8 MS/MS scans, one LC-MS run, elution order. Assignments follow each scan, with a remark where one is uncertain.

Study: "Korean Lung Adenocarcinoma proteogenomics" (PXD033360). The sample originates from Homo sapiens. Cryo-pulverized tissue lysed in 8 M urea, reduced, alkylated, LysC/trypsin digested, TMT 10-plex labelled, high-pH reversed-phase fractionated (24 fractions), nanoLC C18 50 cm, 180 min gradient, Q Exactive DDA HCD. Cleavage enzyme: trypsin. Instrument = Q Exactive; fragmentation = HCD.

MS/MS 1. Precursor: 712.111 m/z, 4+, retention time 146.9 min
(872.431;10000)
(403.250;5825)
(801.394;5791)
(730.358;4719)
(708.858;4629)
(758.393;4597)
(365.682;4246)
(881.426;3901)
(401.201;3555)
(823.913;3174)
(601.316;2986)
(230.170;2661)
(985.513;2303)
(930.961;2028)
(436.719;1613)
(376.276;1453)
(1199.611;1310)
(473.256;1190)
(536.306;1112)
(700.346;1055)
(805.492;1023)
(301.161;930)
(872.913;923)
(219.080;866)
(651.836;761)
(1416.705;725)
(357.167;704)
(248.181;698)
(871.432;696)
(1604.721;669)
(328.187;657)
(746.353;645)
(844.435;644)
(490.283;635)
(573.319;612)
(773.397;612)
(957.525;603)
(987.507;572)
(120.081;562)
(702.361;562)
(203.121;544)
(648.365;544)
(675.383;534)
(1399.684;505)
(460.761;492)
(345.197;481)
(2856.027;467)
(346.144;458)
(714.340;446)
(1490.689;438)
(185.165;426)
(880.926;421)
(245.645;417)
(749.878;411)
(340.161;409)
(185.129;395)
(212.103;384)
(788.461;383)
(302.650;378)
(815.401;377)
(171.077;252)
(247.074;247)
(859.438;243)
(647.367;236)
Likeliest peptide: [TMT6plex]-DQQEAALVDMVND[Dehydrated]GVEDLRC[Carbamidomethyl]K[TMT6plex] (0.65); [TMT6plex]-DQQEAALVDMVNDGVE[Dehydrated]DLRC[Carbamidomethyl]K[TMT6plex] (0.15); none of these (0.20)
Peak identities, assuming the first: {"AL internal": 185.13, "DM-28 internal": 219.08, "whole tag": 230.17, "DM internal": 247.07, "LVD internal": 328.19, "b1": 345.20, "VDM internal": 346.14, "y1": 376.28, "y4(2+)": 403.25, "y5(2+)": 460.76, "b2": 473.26, "y2": 536.31, "a3": 573.32, "b3": 601.32, "y9(2+)": 651.84, "y3-17": 675.38, "y10-17(2+)": 700.35, "a4": 702.36, "y10(2+)": 708.86, "b4": 730.36, "y11-17(2+)": 749.88, "y11(2+)": 758.39, "a5": 773.40, "y4-17": 788.46, "b5": 801.39, "y4": 805.49, "y12-17(2+)": 815.40, "y12(2+)": 823.91, "a6": 844.44, "b6": 872.43, "y13-17(2+)": 872.91, "y13(2+)": 881.43, "y14(2+)": 930.96, "a7": 957.53, "b7": 985.51, "y15(2+)": 987.51, "b9": 1199.61, "y10-17": 1399.68, "y10": 1416.71}

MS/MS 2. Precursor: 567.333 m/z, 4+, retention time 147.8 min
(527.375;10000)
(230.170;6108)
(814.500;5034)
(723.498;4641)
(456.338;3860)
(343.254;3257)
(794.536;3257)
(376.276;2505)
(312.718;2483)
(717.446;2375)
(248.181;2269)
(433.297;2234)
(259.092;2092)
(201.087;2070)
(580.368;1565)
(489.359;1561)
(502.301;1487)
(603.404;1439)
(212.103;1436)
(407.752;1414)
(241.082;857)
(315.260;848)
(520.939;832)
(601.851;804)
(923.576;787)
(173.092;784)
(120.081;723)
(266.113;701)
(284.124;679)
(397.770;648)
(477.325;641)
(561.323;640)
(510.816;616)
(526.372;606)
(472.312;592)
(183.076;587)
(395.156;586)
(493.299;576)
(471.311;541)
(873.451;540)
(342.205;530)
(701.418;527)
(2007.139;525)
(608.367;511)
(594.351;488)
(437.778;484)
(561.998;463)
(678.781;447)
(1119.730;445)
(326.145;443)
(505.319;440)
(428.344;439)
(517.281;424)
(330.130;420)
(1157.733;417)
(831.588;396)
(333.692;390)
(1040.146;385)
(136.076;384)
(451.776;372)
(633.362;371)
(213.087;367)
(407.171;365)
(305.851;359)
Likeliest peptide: [TMT6plex]-LIAPVAEEEATVPNNK[TMT6plex]I (0.99)
Bond coverage: 10 of 16
Peak identities: {"AT internal": 173.09, "AE-18 internal": 183.08, "AE internal": 201.09, "PN internal": 212.10, "whole tag": 230.17, "EE-18 internal": 241.08, "EE internal": 259.09, "a1": 315.26, "PNN internal": 326.15, "AEE internal": 330.13, "b1": 343.25, "y5(2+)": 407.75, "a2": 428.34, "b2": 456.34, "y2": 489.36, "b3": 527.38, "y3": 603.40, "y4": 717.45, "b5": 723.50, "b6": 794.54, "y5": 814.50, "b7": 923.58}

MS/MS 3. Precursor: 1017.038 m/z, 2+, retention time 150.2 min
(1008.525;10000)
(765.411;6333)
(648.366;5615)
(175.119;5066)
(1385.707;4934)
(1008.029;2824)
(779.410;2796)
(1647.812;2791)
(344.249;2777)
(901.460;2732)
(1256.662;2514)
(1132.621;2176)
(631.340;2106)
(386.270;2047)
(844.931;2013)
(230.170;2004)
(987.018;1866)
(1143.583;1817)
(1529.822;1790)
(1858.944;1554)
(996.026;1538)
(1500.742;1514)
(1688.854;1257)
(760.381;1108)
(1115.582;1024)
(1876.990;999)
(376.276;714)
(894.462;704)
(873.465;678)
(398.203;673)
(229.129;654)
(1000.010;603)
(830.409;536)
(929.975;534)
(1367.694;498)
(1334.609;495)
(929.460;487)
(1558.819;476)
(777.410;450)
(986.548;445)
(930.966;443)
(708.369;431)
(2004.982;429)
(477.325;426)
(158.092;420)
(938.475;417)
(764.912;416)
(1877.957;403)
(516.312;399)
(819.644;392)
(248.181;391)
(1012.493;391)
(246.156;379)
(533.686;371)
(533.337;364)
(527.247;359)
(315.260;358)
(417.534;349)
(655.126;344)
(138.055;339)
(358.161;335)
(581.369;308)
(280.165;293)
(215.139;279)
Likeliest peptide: [TMT6plex]-RFDEILEASD[Dehydrated]GIMVAR (0.60); [TMT6plex]-RFDEILEAS[Dehydrated]DGIMVAR (0.25)
Peak identities, assuming the first: {"y1-17": 158.09, "y1": 175.12, "y2-17": 229.13, "whole tag": 230.17, "y2": 246.16, "DEI internal": 358.16, "b1": 386.27, "b2-17": 516.31, "b2": 533.34, "b3-17": 631.34, "b3": 648.37, "b4-17": 760.38, "b4": 777.41, "b12(2+)": 779.41, "y8": 830.41, "b13(2+)": 844.93, "b5-17": 873.47, "b14(2+)": 894.46, "y9": 901.46, "b15(2+)": 929.98, "b6-17": 986.55, "parent-18(2+)": 1008.03, "parent-17(2+)": 1008.53, "y10-18": 1012.49, "b7-17": 1115.58, "b7": 1132.62, "y11": 1143.58, "y12": 1256.66, "y13-18": 1367.69, "y13": 1385.71, "y14": 1500.74, "y15": 1647.81, "b13": 1688.85, "b15": 1858.94}

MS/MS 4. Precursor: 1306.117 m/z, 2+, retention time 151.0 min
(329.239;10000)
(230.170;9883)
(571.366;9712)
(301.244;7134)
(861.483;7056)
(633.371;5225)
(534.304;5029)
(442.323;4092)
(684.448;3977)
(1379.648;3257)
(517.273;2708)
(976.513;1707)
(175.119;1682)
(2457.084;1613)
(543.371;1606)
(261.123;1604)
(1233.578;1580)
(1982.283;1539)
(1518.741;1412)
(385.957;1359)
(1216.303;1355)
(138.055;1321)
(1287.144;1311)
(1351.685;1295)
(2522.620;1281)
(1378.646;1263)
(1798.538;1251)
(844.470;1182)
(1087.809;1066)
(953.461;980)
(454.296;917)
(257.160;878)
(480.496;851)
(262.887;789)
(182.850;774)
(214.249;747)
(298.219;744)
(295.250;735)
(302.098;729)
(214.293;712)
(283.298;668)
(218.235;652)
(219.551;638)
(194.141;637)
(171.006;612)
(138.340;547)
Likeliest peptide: [TMT6plex]-VLELC[Carbamidomethyl]C[Carbamidomethyl]NDESGEDVEVPYVR (0.99)
Bond coverage: 10 of 19
Peak identities: {"y1": 175.12, "whole tag": 230.17, "y2-17": 257.16, "PY internal": 261.12, "a1": 301.24, "GED internal": 302.10, "b1": 329.24, "b2": 442.32, "y4-17": 517.27, "y4": 534.30, "a3": 543.37, "b3": 571.37, "y5": 633.37, "b4": 684.45, "y7": 861.48, "y8": 976.51, "b8": 1233.58, "y12": 1378.65}

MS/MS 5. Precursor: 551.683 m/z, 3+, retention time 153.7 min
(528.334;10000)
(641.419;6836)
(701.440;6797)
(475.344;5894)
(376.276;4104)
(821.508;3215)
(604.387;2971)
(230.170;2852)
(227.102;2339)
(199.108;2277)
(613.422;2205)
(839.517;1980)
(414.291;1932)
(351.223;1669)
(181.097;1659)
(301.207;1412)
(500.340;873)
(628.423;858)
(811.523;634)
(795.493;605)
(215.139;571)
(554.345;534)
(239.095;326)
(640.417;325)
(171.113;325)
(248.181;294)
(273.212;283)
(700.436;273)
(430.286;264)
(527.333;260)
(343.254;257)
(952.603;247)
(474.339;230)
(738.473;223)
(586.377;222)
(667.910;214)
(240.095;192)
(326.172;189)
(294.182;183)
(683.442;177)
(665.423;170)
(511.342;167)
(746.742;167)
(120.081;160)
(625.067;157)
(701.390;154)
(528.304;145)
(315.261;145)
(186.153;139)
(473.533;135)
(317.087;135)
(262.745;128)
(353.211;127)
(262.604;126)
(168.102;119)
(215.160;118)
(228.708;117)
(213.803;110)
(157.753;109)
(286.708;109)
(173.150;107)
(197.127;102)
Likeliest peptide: [TMT6plex]-ALNLPTLPEVK[TMT6plex] (0.99)
Bond coverage: 10 of 10
Peak identities: {"PT-28 internal": 171.11, "PT-18 internal": 181.10, "TL-18 internal": 197.13, "PT internal": 199.11, "TL internal": 215.14, "PE internal": 227.10, "whole tag": 230.17, "a1": 273.21, "y3-17(2+)": 294.18, "b1": 301.21, "PEV internal": 326.17, "y4(2+)": 351.22, "y1": 376.28, "b2": 414.29, "y2": 475.34, "a3": 500.34, "b3": 528.33, "y3-18": 586.38, "y3": 604.39, "a4": 613.42, "b4": 641.42, "y10-18(2+)": 667.91, "y4": 701.44, "b5": 738.47, "a6": 811.52, "b6-18": 821.51, "b6": 839.52, "b7": 952.60}

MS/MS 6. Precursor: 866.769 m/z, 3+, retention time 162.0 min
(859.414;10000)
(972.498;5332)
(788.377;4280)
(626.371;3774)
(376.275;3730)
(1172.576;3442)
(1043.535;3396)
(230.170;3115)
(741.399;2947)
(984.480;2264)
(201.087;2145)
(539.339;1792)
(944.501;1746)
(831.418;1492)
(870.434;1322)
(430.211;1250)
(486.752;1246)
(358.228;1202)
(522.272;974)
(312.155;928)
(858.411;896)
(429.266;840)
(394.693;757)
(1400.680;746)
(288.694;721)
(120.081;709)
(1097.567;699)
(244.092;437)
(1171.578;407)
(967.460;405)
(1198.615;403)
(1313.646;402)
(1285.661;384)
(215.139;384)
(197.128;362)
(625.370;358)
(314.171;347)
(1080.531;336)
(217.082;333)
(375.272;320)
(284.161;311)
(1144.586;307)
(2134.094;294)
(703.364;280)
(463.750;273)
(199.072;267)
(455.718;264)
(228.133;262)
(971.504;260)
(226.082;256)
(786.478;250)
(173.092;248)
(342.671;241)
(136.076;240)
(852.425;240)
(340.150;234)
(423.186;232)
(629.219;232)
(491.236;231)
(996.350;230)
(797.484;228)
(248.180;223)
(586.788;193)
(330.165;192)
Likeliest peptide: [TMT6plex]-QAFD[Dehydrated]DAIAELDTLNEDSYK[TMT6plex] (0.45); [TMT6plex]-QAFDD[Dehydrated]AIAELDTLNEDSYK[TMT6plex] (0.45)
Peak identities, assuming the first: {"imm(F)": 120.08, "imm(Y)": 136.08, "AE-28 internal": 173.09, "TL-18 internal": 197.13, "DT-18 internal": 199.07, "AE internal": 201.09, "TL internal": 215.14, "DT internal": 217.08, "NE-18 internal": 226.08, "LN internal": 228.13, "whole tag": 230.17, "NE internal": 244.09, "LDT-18 internal": 312.16, "IAE internal": 314.17, "LDT internal": 330.17, "b1": 358.23, "y1": 376.28, "b2": 429.27, "y2": 539.34, "y3": 626.37, "y4": 741.40, "b5": 788.38, "a6": 831.42, "y5-18": 852.43, "b6": 859.41, "y5": 870.43, "a7": 944.50, "y6-17": 967.46, "b7": 972.50, "y6": 984.48, "b8": 1043.54, "y7-17": 1080.53, "y7": 1097.57, "a9": 1144.59, "b9": 1172.58, "y8": 1198.62, "b10": 1285.66, "y9": 1313.65, "b11": 1400.68}

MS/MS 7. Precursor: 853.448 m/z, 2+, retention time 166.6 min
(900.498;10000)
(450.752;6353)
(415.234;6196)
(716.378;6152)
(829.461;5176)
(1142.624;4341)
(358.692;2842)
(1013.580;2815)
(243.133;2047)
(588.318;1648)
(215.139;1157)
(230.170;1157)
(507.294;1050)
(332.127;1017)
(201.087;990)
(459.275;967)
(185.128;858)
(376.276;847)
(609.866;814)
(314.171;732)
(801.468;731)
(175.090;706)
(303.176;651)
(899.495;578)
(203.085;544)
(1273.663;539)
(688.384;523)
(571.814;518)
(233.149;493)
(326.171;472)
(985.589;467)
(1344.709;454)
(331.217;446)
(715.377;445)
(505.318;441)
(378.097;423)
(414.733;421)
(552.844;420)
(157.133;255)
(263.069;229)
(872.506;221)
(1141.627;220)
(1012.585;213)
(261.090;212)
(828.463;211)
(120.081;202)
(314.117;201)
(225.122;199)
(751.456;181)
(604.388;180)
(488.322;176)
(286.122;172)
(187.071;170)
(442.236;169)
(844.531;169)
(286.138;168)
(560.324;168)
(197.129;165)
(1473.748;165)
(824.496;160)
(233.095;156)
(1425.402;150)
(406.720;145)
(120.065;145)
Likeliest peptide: [TMT6plex]-TQEQLALEMAELT (0.99)
Bond coverage: 12 of 12
Peak identities: {"y1": 120.07, "LA-28 internal": 157.13, "MA-28 internal": 175.09, "LA internal": 185.13, "AE internal": 201.09, "MA internal": 203.09, "y2-18": 215.14, "LE-18 internal": 225.12, "whole tag": 230.17, "EM-28 internal": 233.10, "y2": 233.15, "LE internal": 243.13, "EM internal": 261.09, "EMA-18 internal": 314.12, "ALE internal": 314.17, "b1": 331.22, "EMA internal": 332.13, "b2": 459.28, "a3": 560.32, "b3": 588.32, "a4": 688.38, "b4": 716.38, "a5": 801.47, "b5": 829.46, "a6": 872.51, "b6": 900.50, "a7": 985.59, "b7": 1013.58, "b8": 1142.62, "b9": 1273.66, "b10": 1344.71, "b11": 1473.75}

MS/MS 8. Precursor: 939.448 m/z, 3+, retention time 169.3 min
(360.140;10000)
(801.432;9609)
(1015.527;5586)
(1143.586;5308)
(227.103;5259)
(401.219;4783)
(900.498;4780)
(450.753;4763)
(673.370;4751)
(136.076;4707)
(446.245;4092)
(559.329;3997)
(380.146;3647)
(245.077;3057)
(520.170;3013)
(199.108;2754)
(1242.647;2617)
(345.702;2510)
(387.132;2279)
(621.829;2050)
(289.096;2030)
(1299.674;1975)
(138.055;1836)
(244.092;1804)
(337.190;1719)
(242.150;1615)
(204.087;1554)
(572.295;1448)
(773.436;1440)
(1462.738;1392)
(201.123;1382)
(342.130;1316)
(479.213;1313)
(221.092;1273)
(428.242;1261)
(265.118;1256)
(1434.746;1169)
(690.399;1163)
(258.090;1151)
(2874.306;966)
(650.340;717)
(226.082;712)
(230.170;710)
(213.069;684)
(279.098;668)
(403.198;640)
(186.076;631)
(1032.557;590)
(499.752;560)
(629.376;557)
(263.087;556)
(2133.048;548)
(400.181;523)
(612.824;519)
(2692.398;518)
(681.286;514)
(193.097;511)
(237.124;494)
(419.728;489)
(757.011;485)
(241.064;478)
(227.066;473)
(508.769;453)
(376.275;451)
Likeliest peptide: [TMT6plex]-SELNQVDQVGYVTYDILQC[Carbamidomethyl]PED picked at isotope +2 (0.80); [TMT6plex]-SELNQVDQVGYVTYDILQ[Deamidated]C[Carbamidomethyl]PED picked at isotope +1 (0.20)
Peak identities, assuming the first: {"imm(Y)": 136.08, "GY-28 internal": 193.10, "PE-28 internal": 199.11, "VT internal": 201.12, "GY internal": 221.09, "PE internal": 227.10, "whole tag": 230.17, "TY-28 internal": 237.12, "LQ internal": 242.15, "DQ internal": 244.09, "y2-18": 245.08, "C[Carbamidomethyl]P internal": 258.09, "y2": 263.09, "TY internal": 265.12, "YD internal": 279.10, "QC[Carbamidomethyl] internal": 289.10, "y3-18": 342.13, "y3": 360.14, "TYD internal": 380.15, "C[Carbamidomethyl]PE internal": 387.13, "DQVG internal": 400.18, "b2": 446.25, "VTYD internal": 479.21, "y4": 520.17, "b3": 559.33, "b4": 673.37, "a5": 773.44, "b5": 801.43, "b6": 900.50, "b7": 1015.53, "b8": 1143.59, "b9": 1242.65, "b10": 1299.67, "a11": 1434.75, "b11": 1462.74}